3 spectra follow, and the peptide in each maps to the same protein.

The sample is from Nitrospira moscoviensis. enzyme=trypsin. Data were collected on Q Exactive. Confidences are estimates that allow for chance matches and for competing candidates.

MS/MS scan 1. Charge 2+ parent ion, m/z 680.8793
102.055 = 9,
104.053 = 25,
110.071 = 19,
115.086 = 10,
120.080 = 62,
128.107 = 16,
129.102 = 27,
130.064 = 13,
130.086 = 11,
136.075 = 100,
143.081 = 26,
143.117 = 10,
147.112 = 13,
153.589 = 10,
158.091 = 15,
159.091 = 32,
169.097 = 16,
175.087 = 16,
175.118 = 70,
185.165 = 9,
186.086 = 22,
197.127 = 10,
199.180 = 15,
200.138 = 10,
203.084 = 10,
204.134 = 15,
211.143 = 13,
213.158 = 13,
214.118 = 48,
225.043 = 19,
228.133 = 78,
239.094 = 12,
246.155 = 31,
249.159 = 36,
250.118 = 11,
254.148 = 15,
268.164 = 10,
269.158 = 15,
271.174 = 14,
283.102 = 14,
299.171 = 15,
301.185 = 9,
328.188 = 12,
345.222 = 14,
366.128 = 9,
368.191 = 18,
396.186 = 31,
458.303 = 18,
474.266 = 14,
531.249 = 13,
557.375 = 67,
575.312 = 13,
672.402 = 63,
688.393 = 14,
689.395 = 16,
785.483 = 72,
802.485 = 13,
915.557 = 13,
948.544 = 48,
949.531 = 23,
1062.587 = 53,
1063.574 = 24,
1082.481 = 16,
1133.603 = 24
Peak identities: imm. Y (136.075) | y1-NH3 (158.091) | y1 (175.118) | VL-CO internal (185.165) | AN internal (186.086) | a3 (200.138) | VL internal (213.158) | b3 (228.133) | y2 (246.155) | a4 (271.174) | b4 (299.171) | y6-NH3²⁺ (328.188) | y3 (345.222) | b5-NH3 (396.186) | y4 (458.303) | y5 (557.375) | y6 (672.402) | y7 (785.483) | y8 (948.544) | y9 (1062.587)
Suggested sequence: GGLANYLDVLVAR
Match confidence: almost certain
Also possible: none in contention
Likely co-fragmented peptide: AAAMVLIITGNVGK (2+), giving b2 (143.081) | y1 (147.112) | y2 (204.134) | b3 (214.118) | y5 (474.266) | y6 (575.312) | y7 (688.393)

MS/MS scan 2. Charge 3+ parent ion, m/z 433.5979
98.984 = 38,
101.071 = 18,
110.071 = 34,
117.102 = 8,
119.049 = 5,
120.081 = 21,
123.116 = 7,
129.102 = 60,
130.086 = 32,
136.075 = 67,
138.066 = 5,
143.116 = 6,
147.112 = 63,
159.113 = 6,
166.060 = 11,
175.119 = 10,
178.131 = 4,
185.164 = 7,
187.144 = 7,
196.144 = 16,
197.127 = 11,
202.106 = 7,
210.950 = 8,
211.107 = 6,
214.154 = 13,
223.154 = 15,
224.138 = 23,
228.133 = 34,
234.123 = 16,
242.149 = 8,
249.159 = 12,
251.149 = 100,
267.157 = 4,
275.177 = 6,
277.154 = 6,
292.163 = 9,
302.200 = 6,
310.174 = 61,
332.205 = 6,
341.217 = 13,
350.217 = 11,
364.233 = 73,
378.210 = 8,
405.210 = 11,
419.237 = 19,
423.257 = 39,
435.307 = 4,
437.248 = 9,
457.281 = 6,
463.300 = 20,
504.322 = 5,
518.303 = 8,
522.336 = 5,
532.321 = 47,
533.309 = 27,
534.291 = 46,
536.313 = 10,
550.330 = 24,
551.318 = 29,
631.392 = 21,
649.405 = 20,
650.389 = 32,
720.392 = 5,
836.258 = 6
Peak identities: imm. Q (101.071) | imm. H (110.071) | y1-H2O (129.102) | y1-NH3 (130.086) | imm. Y (136.075) | y1 (147.112) | QL-CO internal (214.154) | a2 (223.154) | VQ internal (228.133) | QL internal (242.149) | LY-CO internal (249.159) | b2 (251.149) | LY internal (277.154) | y2-H2O (292.163) | y2 (310.174) | VQL internal (341.217) | y9³⁺ (350.217) | b3 (364.233) | QLY internal (405.210) | y3 (423.257) | a4 (435.307) | HLVS internal (437.248) | b4 (463.300) | a5 (522.336) | b5-H2O (532.321) | y4-H2O (533.309) | y4-NH3 (534.291) | b5 (550.330) | y4 (551.318) | b6-H2O (631.392) | b6 (649.405) | y5 (650.389)
Suggested sequence: LHLVSVVQLYK
Match confidence: almost certain
Also possible: none in contention

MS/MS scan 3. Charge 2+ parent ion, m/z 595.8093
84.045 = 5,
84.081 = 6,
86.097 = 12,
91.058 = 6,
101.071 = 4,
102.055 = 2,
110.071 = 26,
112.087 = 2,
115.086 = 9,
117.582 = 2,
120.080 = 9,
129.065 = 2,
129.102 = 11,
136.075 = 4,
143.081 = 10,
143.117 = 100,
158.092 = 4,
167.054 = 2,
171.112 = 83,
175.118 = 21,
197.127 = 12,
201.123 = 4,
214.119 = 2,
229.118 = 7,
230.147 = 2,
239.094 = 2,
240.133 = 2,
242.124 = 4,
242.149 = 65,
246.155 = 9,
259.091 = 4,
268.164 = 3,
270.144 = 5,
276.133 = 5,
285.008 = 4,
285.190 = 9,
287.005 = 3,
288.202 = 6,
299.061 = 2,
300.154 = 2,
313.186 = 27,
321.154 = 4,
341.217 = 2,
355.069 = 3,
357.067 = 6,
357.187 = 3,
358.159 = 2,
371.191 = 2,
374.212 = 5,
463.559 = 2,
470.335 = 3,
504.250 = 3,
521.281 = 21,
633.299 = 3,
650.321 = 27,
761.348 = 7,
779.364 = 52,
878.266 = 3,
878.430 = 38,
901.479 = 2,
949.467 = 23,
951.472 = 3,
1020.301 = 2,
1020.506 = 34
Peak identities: imm. E-H2O (84.045) | imm. Q (101.071) | imm. E (102.055) | imm. R-NH3 (112.087) | AA-CO internal (115.086) | imm. F (120.080) | AA internal (143.081) | a2 (143.117) | y1-NH3 (158.092) | b2 (171.112) | y1 (175.118) | VE-CO internal (201.123) | VE internal (229.118) | b3 (242.149) | y2 (246.155) | EE internal (259.091) | FQ internal (276.133) | a4 (285.190) | AVE internal (300.154) | b4 (313.186) | VAAV internal (341.217) | y3-NH3 (357.187) | VEE internal (358.159) | AAVE internal (371.191) | y3 (374.212) | y4-NH3 (504.250) | y4 (521.281) | y5-NH3 (633.299) | y5 (650.321) | y6-H2O (761.348) | y6 (779.364) | y7 (878.430) | y8 (949.467) | y9 (1020.506)
Suggested sequence: AVAAVEEFQAR
Match confidence: almost certain
Also possible: none in contention

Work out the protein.
RND efflux system, outer membrane factor lipoprotein (ttgC, A0A0K2G6B8).

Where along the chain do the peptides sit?
AVAAVEEFQAR (83-93), GGLANYLDVLVAR (421-433), LHLVSVVQLYK (449-459).

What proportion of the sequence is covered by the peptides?
7%, that is 35 of 478 residues.